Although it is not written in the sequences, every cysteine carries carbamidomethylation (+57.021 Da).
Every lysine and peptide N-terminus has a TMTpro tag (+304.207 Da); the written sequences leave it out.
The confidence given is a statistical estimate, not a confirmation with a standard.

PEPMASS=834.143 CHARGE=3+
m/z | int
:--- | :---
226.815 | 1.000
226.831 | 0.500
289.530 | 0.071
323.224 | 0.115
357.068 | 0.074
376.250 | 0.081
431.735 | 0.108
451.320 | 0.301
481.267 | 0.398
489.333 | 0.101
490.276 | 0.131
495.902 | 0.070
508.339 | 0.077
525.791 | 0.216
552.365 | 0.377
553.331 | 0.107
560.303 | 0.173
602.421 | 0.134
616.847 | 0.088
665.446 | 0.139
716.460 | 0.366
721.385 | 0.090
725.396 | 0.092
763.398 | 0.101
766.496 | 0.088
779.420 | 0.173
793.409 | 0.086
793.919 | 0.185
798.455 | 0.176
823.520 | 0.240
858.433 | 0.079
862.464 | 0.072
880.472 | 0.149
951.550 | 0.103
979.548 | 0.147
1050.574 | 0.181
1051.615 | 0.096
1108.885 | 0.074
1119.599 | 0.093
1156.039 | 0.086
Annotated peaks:
- y1, 451.32
- y2, 552.37
- y3, 665.45
- y4, 766.50
- y5, 823.52
- y7, 1051.62
- b2, 553.33
- b4, 779.42
- b5, 880.47
- b6, 979.55
- b7, 1050.57
- b5-H2O, 862.46
- b8-H2O, 1119.60
Top candidate: FTPETVASLQAEVGTLTK
P(correct): 99%
Molecular formula: C100[13C]14H188N22[15N]4O35 | Stretches of unproven order: F1-T2, P3-E4, S8-A11, E12-V13

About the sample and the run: Digested with trypsin. Run on Orbitrap Fusion Lumos.